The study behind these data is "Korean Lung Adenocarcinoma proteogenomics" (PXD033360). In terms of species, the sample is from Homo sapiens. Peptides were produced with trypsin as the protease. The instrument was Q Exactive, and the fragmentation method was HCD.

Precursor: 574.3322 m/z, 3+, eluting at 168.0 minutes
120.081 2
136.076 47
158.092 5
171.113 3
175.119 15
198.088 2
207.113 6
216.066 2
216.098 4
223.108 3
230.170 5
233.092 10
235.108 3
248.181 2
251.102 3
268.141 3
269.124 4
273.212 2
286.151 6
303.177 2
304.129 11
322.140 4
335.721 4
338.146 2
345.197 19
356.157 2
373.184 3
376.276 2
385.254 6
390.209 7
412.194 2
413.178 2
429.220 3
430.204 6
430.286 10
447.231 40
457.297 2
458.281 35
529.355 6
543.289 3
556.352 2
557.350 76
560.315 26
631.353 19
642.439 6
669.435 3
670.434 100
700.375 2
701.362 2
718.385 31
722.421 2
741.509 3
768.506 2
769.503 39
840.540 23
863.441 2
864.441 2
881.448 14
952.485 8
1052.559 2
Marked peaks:
ion	m/z
y1	175.12
y2	303.18
y3	390.21
y4	447.23
y5	560.32
y6	631.35
y7	718.39
y8	881.45
y9	952.49
b1	345.20
b2	458.28
b3	557.35
b4	670.43
b5	769.50
b6	840.54
y1-NH3	158.09
y2-NH3	286.15
y3-NH3	373.18
y4-H2O	429.22
y4-NH3	430.20
y5-NH3	543.29
y7-H2O	700.38
y7-NH3	701.36
y8-H2O	863.44
a2	430.29
a3	529.36
a4	642.44
a5	741.51
int(VA)	171.11
int(SQ-H2O)	198.09
int(AY-CO)	207.11
int(SQ)	216.10
int(YS-CO)	223.11
int(YS-H2O)	233.09
int(AY)	235.11
int(YS)	251.10
int(AYS-H2O)	304.13
int(AYS)	322.14
Y immonium	136.08
tag ion	230.17
y8-H2O iso1	864.44
Matches:
1) [TMT6plex]-DIVLVAYSALGSQR 0.99
Monoisotopic mass: 1719.9722 Da | Error: +1.5 ppm | Share of listed intensity explained: 93% | Bond coverage: 13 of 13 | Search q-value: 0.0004 | Precursor neutral mass: 1719.975 Da | Order not shown by the fragments: none